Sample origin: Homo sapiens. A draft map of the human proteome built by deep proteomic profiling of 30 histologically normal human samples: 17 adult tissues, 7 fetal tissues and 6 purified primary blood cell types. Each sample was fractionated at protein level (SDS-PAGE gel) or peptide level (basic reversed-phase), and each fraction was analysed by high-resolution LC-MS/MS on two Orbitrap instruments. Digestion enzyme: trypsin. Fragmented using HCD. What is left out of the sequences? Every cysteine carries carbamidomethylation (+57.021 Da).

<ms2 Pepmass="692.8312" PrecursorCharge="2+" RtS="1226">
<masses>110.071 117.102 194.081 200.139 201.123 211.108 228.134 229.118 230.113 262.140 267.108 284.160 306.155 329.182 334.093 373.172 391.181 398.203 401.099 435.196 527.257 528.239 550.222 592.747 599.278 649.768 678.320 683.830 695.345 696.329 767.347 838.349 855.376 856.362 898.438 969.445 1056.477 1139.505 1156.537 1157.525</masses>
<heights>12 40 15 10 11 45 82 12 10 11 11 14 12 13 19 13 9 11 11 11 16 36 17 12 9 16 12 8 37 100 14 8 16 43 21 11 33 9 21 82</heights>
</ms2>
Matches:
#1 VQTSLCPAHQ[Deamidated]DK - 0.99
Molecular formula: C57H93N17O21S
Calculated mass: 1383.6453 Da
Share of listed intensity explained: 70%
From protein: Semenogelin-1 (SEMG1, P04279)
Location: 234-245
Organism: Homo sapiens
Residues the ladder does not order: V1-Q2, D11-K12
Peak labels: 110.071: imm(H); 200.139: a2; 201.123: internal-SL; 211.108: b2-NH3; 228.134: b2; 230.113: internal-QT; 262.140: y2; 267.108: internal-HQ[Deamidated]; 306.155: internal-PAH; 329.182: b3; 373.172: y3-H2O; 391.181: y3; 398.203: b4-H2O; 435.196: internal-PAHQ[Deamidated]; 528.239: y4; 550.222: internal-PAHQ[Deamidated]D; 599.278: y5; 678.320: y6-H2O; 683.830: precursor-H2O 2+; 696.329: y6; 838.349: y7-H2O; 856.362: y7; 969.445: y8; 1056.477: y9; 1139.505: y10-H2O; 1157.525: y10